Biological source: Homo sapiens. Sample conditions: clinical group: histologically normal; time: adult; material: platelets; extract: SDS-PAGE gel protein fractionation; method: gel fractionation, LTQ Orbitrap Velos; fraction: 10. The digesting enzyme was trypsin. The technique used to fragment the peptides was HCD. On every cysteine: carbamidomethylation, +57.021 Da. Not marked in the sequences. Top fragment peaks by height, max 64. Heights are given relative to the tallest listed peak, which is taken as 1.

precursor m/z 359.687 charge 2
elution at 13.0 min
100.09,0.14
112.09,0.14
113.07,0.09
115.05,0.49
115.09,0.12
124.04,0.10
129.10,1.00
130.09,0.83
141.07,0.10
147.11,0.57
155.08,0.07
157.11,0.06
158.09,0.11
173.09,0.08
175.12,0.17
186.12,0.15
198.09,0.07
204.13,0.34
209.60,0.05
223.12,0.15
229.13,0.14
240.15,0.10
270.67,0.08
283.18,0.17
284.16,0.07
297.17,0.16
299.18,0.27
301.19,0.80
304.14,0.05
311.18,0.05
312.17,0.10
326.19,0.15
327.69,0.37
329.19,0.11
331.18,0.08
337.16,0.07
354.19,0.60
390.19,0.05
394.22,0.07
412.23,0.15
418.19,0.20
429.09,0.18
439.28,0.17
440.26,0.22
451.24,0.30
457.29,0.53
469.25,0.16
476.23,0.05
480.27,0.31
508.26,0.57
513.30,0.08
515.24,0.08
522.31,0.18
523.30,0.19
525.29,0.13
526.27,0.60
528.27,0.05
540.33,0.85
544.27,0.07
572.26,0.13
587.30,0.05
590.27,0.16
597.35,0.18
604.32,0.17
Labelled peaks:
m/z 147.11: y1
m/z 204.13: y2
m/z 301.19: y3
m/z 457.29: y4
m/z 604.32: y5
m/z 331.18: y6++
m/z 115.05: b2
m/z 418.19: b4
m/z 209.60: b4++
m/z 515.24: b5
m/z 572.26: b6
m/z 129.10: y1-H2O
m/z 130.09: y1-NH3
m/z 186.12: y2-H2O
m/z 283.18: y3-H2O
m/z 284.16: y3-NH3
m/z 439.28: y4-H2O
m/z 440.26: y4-NH3
m/z 540.33: y5-CH4SO
m/z 587.30: y5-NH3
m/z 597.35: y6-CH4SO
m/z 299.18: y6-CH4SO++
m/z 198.09: b3-CH4SO
m/z 354.19: b4-CH4SO
m/z 451.24: b5-CH4SO
m/z 508.26: b6-CH4SO
m/z 390.19: a4
m/z 544.27: a6
m/z 327.69: precursor-CH4SO++
m/z 311.18: internal RPG
m/z 112.09: R-NH3 immonium
First choice: GGM[Oxidation]RPGK
Reliability: firm, 99%
Mods: oxidation on M3; Elemental formula: C28H51N11O9S; Intensity explained: 69%; Protein: Galectin-related protein (LGALSL, Q3ZCW2); Neutral mass: 717.359 Da; Order not fixed by the main ion series: none